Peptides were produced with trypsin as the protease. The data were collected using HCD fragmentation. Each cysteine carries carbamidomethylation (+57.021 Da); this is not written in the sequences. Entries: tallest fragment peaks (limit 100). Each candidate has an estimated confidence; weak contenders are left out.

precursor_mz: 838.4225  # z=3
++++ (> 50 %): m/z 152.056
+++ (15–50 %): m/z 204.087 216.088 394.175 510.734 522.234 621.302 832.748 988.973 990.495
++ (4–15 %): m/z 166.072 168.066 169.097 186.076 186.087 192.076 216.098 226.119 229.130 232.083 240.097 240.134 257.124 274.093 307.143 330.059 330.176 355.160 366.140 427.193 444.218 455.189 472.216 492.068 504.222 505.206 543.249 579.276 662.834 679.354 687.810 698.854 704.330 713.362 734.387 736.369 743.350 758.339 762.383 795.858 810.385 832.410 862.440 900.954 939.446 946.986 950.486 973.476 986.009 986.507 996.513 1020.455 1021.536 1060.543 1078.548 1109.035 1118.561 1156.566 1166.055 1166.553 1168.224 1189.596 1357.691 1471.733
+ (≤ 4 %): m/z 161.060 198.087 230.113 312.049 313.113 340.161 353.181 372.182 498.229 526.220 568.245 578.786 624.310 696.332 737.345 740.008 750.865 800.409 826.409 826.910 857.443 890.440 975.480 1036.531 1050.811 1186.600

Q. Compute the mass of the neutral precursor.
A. 2512.246 Da. Working: subtract the proton mass 1.00728 from the m/z, then multiply by 3.

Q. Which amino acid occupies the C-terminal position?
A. Residue: lysine (K).

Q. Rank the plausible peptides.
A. AASQNAAVSNKNPAAQQQLVQSCK
Confidence: 99%
Also possible: none

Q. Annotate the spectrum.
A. y(3) = 394.175, y(4) = 522.234, prec-NH3+++ = 832.748, y(8) = 990.495, y(5) = 621.302, y(16)++ = 900.954, y(18)++ M+1 = 986.507, y(12) = 1357.691, y(12)++ = 679.354, y(7) = 862.440, y(6) = 734.387, y(10) = 1189.596, internal NAA = 257.124, y(2) = 307.143, y(17)++ = 950.486, b(12) = 1156.566, b(5)-NH3 = 455.189, b(21)++ = 1060.543, y(20)++ = 1078.548, y(9) = 1118.561, b(6) = 543.249, y(18)++ = 986.009, internal PAA = 240.134, y(19)++ = 1021.536, b(14)++ = 662.834, y(4)-NH3 = 505.206, b(19)++ = 946.986, b(20)++ = 996.513, b(16)++ = 762.383, internal SNK = 330.176, y(13)++ = 736.369, b(5) = 472.216, prec-H2O+++ = 832.410, b(8) = 713.362, y(8)-NH3 = 973.476, a(5) = 444.218, y(4)-H2O = 504.222, y(13) = 1471.733, b(17)++ M+1 = 826.910, b(4)-H2O = 340.161, b(6)-NH3 = 526.220, b(12)++ = 578.786, b(18)++ = 890.440, y(15)++ = 857.443, b(17)++ = 826.409, b(3) = 230.113, b(8)-NH3 = 696.332, internal PAAQQQ = 624.310, y(14)++ = 800.409